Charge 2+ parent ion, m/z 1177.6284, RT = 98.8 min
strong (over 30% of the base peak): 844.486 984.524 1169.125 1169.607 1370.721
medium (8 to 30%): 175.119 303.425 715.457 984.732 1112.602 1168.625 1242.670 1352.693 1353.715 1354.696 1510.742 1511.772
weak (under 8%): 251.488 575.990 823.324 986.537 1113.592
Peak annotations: 175.119 [y1], 715.457 [y6], 844.486 [y7], 984.524 [b8], 1112.602 [b9], 1168.625 [precursor-H2O++], 1169.125 [precursor-NH3++], 1242.670 [y11], 1352.693 [y12-H2O], 1353.715 [y12-NH3], 1370.721 [y12], 1510.742 [b13]
Candidate: RFQPIQVDQPSVDESVQILR
Conf.: 0.90
Elemental formula: C103H168N30O33
Calculated monoisotopic mass: 2353.2390 Da
Explained intensity: 71%
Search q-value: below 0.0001
Observed mass: 2353.242 Da
Stretches of unproven order: R1-D8, P10-D13, S15-L19

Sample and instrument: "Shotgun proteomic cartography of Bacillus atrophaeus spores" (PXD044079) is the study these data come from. Species sampled: Bacillus atrophaeus ATCC 9372. Recorded for this sample: strain: ATCC 9372; material: spores; extract: SDS-PAGE single band, trypsin digest. The protein sample was treated with trypsin for digestion. Acquisition was done on Q Exactive HF.